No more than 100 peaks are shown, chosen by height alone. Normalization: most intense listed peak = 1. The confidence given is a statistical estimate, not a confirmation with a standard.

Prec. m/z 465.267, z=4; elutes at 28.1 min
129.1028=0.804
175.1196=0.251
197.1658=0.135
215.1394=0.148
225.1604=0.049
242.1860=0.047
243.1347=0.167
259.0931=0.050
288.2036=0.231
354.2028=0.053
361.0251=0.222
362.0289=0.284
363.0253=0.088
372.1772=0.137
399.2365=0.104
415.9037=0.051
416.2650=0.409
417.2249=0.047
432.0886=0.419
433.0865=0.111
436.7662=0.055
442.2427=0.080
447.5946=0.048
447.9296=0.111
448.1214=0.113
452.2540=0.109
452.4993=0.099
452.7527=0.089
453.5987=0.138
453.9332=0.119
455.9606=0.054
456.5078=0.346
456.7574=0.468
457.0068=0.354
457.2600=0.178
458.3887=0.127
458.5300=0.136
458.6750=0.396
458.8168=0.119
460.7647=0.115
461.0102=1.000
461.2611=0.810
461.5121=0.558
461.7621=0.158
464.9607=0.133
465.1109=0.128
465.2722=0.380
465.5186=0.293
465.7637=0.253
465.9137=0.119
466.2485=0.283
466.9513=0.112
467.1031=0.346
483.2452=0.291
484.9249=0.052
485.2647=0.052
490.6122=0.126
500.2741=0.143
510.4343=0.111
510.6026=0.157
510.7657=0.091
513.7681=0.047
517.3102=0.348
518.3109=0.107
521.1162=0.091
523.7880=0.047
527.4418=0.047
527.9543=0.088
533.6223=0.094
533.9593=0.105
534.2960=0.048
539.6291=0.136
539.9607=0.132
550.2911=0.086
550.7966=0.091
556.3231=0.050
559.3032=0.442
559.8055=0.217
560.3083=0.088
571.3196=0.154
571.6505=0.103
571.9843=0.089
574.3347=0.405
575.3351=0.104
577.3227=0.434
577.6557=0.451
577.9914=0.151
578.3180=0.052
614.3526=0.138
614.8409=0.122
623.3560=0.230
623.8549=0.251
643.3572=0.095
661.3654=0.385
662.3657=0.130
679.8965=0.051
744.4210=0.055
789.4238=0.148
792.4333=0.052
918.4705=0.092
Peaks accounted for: 175.1196 = y1, 288.2036 = y2, 416.2650 = y3, 517.3102 = y4, 574.3347 = y5, 661.3654 = y6, 789.4238 = y7, 918.4705 = y8, 523.7880 = y9²⁺, 559.3032 = y10²⁺, 623.3560 = y11²⁺, 415.9037 = y11³⁺, 679.8965 = y12²⁺, 453.5987 = y12³⁺, 744.4210 = y13²⁺, 539.6291 = y14³⁺, 577.3227 = y15³⁺, 242.1860 = b2, 500.2741 = b4, 399.2365 = y3-NH3, 556.3231 = y5-H2O, 643.3572 = y6-H2O, 550.2911 = y10-H2O²⁺, 550.7966 = y10-NH3²⁺, 614.3526 = y11-H2O²⁺, 614.8409 = y11-NH3²⁺, 225.1604 = b2-NH3, 354.2028 = b3-NH3, 483.2452 = b4-NH3, 460.7647 = prec-H2O⁴⁺, 461.0102 = prec-NH3⁴⁺, 215.1394 = int(LE-CO), 243.1347 = int(LE), 259.0931 = int(EE), 372.1772 = int(LEE), 485.2647 = int(LEEL), 453.9332 = y12³⁺+i, 461.2611 = prec-NH3⁴⁺+i, 461.5121 = prec-NH3⁴⁺+2i, 461.7621 = prec-NH3⁴⁺+3i, 518.3109 = y4+i, 539.9607 = y14³⁺+i, 559.8055 = y10²⁺+i, 560.3083 = y10²⁺+2i, 575.3351 = y5+i, 577.6557 = y15³⁺+i, 577.9914 = y15³⁺+2i, 623.8549 = y11²⁺+i, 662.3657 = y6+i
Candidate peptides: {"KLEELKAKEQSGTQIR": 0.99}
Chemical formula: C79H140N24O27 | Intensity explained: 54% | Bonds covered: 15 of 15 | Protein match: Nuclease EXOG, mitochondrial (EXOG, Q9Y2C4) | Position in protein: 350-365 | Neutral mass: 1857.039 Da

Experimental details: The sample analysed here came from Homo sapiens. Digestion protease: trypsin. Fragmentation by HCD.